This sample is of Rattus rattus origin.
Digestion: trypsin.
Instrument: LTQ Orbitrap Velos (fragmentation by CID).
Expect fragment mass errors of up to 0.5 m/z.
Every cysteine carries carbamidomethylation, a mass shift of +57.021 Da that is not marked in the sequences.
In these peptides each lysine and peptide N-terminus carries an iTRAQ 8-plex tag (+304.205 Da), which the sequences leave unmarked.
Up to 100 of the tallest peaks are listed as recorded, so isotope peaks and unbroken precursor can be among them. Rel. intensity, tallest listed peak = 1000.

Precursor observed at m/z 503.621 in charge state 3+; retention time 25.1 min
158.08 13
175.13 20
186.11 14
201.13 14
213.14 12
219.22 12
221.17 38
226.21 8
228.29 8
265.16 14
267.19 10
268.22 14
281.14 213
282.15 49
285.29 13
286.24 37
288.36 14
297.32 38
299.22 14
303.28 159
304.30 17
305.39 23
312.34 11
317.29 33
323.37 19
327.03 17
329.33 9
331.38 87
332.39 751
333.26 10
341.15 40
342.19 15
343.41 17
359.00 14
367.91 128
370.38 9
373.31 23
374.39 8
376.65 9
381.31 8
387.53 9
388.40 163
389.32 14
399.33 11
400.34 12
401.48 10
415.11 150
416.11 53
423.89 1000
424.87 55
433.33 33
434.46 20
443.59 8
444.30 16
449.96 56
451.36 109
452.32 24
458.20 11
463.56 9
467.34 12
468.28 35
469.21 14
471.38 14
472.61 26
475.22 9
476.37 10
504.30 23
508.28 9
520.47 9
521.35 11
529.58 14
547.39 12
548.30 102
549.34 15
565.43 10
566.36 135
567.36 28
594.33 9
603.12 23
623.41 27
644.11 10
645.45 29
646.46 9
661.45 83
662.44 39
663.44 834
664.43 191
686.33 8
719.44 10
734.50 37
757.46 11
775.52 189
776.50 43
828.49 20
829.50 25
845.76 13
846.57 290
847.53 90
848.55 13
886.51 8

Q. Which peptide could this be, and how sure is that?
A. {"GADINAPDK": "99%"}

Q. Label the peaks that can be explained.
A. 331.38 b4++, 332.39 y3++, 367.91 y4++, 388.40 b5++, 423.89 b6++, 451.36 y1+, 452.32 y1+ iso1, 548.30 b3+, 549.34 b3+ iso1, 566.36 y2+, 567.36 y2+ iso1, 645.45 y3-H2O+, 646.46 y3-H2O+ iso1, 661.45 b4+, 662.44 b4+ iso1, 663.44 y3+, 664.43 y3+ iso1, 734.50 y4+, 775.52 b5+, 776.50 b5+ iso1, 828.49 b6-H2O+, 829.50 b6-NH3+, 846.57 b6+, 847.53 b6+ iso1

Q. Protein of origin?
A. Myotrophin (Mtpn, P62775, Rattus norvegicus), residues 58 to 66.

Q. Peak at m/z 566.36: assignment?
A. The ion y2+ accounts for m/z 566.36: the last 2 residues (DK), charge 1+.